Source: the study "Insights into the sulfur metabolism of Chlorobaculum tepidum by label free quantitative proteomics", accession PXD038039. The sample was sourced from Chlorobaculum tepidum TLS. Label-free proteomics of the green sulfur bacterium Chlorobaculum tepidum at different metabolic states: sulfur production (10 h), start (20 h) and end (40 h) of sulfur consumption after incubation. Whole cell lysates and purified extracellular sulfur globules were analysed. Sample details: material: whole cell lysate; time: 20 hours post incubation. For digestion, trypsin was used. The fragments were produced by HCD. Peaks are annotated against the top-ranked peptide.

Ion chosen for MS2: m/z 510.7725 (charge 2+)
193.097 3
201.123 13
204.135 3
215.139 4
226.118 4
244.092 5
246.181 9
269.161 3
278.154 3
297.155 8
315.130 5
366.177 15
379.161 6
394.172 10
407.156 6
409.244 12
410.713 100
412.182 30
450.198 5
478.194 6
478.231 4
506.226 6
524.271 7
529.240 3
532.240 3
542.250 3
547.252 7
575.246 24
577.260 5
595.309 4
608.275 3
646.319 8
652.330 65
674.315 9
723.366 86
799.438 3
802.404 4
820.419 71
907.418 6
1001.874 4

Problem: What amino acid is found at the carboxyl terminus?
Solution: K, lysine.

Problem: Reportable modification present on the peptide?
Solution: No modification to report.

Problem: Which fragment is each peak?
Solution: y2 246.181, y3 409.244, y4 524.271, y5 595.309, y6 652.330, y7 723.366, y8 820.419, y8++ 410.713, b2 201.123, y8-H2O 802.404, PAG internal 226.118, GAD internal 244.092, PAGA internal 297.155, AGAD internal 315.130, GADY internal 407.156, PAGAD internal 412.182, PAGADY internal 575.246

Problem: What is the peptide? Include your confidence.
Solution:
1. SIPAGADYVK	99%

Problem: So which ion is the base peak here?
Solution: Identity of m/z 410.713: y8++ - the last 8 residues (PAGADYVK), charge 2+.

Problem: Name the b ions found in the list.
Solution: b2.

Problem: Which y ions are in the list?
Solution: y2, y3, y4, y5, y6, y7 and y8.